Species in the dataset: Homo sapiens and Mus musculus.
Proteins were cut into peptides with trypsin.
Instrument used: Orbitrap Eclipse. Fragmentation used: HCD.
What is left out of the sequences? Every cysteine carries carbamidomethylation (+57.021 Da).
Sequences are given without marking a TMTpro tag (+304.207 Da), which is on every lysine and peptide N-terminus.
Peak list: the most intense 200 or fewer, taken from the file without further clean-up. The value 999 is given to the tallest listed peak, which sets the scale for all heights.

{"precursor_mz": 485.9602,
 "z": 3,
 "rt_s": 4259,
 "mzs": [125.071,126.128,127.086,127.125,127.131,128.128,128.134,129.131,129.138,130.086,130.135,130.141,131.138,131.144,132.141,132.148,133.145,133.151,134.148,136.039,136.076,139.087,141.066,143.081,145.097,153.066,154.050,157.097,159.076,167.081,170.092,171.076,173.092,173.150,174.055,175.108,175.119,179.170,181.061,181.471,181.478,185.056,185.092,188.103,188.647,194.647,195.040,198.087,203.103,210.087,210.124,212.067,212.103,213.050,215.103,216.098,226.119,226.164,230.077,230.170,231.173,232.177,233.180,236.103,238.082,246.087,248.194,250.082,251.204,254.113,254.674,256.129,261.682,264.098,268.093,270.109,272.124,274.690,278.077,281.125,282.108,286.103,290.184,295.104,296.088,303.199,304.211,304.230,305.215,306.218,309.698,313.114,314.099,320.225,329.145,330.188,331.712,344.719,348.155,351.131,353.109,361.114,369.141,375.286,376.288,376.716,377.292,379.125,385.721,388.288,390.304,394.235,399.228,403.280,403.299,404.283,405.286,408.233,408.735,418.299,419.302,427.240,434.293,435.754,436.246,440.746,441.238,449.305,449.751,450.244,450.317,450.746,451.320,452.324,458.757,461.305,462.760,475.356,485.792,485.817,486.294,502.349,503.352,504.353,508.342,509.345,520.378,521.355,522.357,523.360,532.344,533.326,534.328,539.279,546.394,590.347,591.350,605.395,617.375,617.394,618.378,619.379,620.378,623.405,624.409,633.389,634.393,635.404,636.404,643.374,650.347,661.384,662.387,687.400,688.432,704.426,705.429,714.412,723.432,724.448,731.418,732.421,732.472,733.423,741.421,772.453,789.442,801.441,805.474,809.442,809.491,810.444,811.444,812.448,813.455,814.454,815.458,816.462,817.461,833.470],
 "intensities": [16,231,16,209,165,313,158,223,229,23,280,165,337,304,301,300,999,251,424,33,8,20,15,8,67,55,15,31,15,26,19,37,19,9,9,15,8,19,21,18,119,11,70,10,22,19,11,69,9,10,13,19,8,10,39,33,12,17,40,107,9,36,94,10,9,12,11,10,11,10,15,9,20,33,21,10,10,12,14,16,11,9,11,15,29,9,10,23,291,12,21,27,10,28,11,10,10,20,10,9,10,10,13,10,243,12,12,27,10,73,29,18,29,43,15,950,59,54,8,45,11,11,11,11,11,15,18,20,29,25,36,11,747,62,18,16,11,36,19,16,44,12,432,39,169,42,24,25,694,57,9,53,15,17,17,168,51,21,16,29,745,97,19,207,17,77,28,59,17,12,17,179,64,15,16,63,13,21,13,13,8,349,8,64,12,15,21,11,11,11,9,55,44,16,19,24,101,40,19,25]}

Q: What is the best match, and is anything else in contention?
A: VVDNTTAK - 0.99

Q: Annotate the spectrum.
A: 451.320 y1 | 226.164 y1^2 | 522.357 y2 | 261.682 y2^2 | 623.405 y3 | 724.448 y4 | 404.283 b1 | 503.352 b2 | 618.378 b3 | 732.421 b4 | 833.470 b5 | 434.293 y1-17 | 605.395 y3-18 | 303.199 y3-18^2 | 714.412 b4-18 | 815.458 b5-18 | 376.288 a1 | 475.356 a2 | 704.426 a4 | 805.474 a5 | 145.097 internal-TA-28 | 173.092 internal-TA | 175.108 internal-TT-28 | 185.092 internal-TT-18 | 188.103 internal-NT-28 | 198.087 internal-NT-18 | 203.103 internal-TT | 215.103 internal-VD | 216.098 internal-NT | 230.077 internal-DN | 329.145 internal-VDN | 305.215 tag ion | 126.128 reporter ion | 127.125 reporter ion | 127.131 reporter ion | 128.128 reporter ion | 128.134 reporter ion | 129.131 reporter ion | 129.138 reporter ion | 130.135 reporter ion | 130.141 reporter ion | 131.138 reporter ion | 131.144 reporter ion | 132.141 reporter ion | 132.148 reporter ion | 133.145 reporter ion | 133.151 reporter ion | 134.148 reporter ion | 306.218 tag ion+i | 377.292 a1+i | 405.286 b1+i | 452.324 y1+i | 504.353 b2+i | 523.360 y2+i | 619.379 b3+i | 620.378 b3+2i | 624.409 y3+i | 705.429 a4+i | 733.423 b4+i | 816.462 b5-18+i | 817.461 b5-18+2i

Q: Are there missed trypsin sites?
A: Zero missed sites.

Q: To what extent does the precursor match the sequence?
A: The error is -0.1 ppm, given a calculated m/z of 485.9603.

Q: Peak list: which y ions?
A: y1, y2, y3 and y4.